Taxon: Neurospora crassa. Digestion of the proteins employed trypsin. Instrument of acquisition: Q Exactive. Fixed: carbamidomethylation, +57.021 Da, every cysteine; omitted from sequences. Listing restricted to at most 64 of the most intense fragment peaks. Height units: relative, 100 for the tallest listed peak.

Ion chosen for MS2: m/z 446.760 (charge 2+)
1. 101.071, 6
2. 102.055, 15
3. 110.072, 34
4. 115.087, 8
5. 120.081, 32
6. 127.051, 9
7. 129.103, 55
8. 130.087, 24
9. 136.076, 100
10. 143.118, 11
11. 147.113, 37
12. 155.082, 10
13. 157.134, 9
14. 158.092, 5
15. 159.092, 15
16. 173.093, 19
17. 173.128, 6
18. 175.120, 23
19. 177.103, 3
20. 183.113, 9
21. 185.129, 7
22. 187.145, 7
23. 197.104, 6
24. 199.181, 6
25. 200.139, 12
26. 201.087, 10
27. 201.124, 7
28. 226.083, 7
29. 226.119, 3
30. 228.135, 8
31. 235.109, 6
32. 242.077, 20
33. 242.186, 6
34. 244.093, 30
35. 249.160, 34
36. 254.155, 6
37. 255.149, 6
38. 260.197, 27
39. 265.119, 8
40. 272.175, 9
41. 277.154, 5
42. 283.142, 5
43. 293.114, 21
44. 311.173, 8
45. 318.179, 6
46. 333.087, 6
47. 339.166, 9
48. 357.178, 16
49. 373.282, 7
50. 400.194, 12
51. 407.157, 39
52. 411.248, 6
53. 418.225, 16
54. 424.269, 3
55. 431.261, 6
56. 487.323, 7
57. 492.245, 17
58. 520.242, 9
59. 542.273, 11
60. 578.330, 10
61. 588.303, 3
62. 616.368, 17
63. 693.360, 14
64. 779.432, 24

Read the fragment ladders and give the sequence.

The neutral mass is 891.505 Da for the 2+ precursor at m/z 446.760.

y series read C-terminus first; origin at water plus a proton (19.018):
y1 147.113: +128.095 = K
y2 260.197: +113.084 = L/I
y3 373.282: +113.085 = L/I
y4 487.323: +114.041 = N
y5 616.368: +129.045 = E
y6 779.432: +163.064 = Y
Subtracting the last y ion from MH+: 113.08 = L/I

Stepping through the b ions from the N-terminus, beginning from a proton (1.007):
b2 277.154: +276.147 = a gap, perhaps L/I + Y
b4 520.242: +243.088 = a gap, perhaps D + Q, or E + N, or G + W
From the final b ion to the full peptide (MH+, water subtracted): 354.26 = a gap, left open

The peptide IYENILK is the match, with a theoretical mass of 891.507 Da. Caveat: nothing in these steps tells L from I.

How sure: 99%
Assignments: {"y1": 147.113, "y2": 260.197, "y3": 373.282, "y4": 487.323, "y5": 616.368, "y6": 779.432, "b2": 277.154, "b4": 520.242, "y1-H2O": 129.103, "y1-NH3": 130.087, "y2-H2O": 242.186, "a2": 249.160, "a4": 492.245, "int ENI-H2O": 339.166, "int ENI": 357.178, "int YEN": 407.157, "immonium E": 102.055, "immonium Y": 136.076}